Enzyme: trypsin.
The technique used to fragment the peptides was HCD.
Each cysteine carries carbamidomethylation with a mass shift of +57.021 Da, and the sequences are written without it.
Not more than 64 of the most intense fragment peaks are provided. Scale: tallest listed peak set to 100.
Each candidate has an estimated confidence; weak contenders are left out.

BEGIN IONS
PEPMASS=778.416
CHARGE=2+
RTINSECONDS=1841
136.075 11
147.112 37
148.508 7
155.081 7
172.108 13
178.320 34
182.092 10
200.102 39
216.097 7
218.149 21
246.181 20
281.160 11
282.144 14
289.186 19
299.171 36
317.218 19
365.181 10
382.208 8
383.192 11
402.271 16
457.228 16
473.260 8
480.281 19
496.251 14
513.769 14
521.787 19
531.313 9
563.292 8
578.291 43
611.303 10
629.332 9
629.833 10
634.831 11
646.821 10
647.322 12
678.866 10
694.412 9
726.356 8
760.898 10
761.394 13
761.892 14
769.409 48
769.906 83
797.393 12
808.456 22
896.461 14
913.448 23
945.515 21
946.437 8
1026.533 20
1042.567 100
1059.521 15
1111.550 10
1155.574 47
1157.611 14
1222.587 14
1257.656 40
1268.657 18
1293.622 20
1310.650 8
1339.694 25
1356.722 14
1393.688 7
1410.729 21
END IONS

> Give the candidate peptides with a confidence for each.
1. QAVTNPHNTLYAVK 0.99

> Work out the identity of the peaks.
136.075 -> Imm-Y, 147.112 -> y1, 172.108 -> a2, 182.092 -> b2-H2O, 200.102 -> b2, 216.097 -> int TN, 246.181 -> y2, 281.160 -> b3-H2O, 282.144 -> b3-NH3, 299.171 -> b3, 317.218 -> y3, 382.208 -> b4-H2O, 383.192 -> b4-NH3, 473.260 -> y8^2, 480.281 -> y4, 496.251 -> b5-H2O, 521.787 -> y9^2, 563.292 -> int PHNTL, 629.332 -> y11^2, 629.833 -> y11^2+i, 646.821 -> b12-H2O^2, 647.322 -> b12-H2O^2+i, 678.866 -> y12^2, 694.412 -> y6, 726.356 -> int PHNTLY, 769.409 -> precursor-H2O^2, 769.906 -> precursor-NH3^2, 808.456 -> y7, 945.515 -> y8, 946.437 -> b9-NH3, 1042.567 -> y9, 1059.521 -> b10-NH3, 1222.587 -> b11-NH3, 1257.656 -> y11, 1293.622 -> b12-NH3, 1310.650 -> b12, 1339.694 -> y12-NH3, 1356.722 -> y12, 1410.729 -> y13-NH3
Probable co-eluting peptide: TGRNPSTGAAIEIAAK/2 at m/z 778.92, with 218.149 -> y2, 289.186 -> y3, 402.271 -> y4, 531.313 -> y5, 913.448 -> b10, 1026.533 -> b11, 1155.574 -> b12, 1268.657 -> b13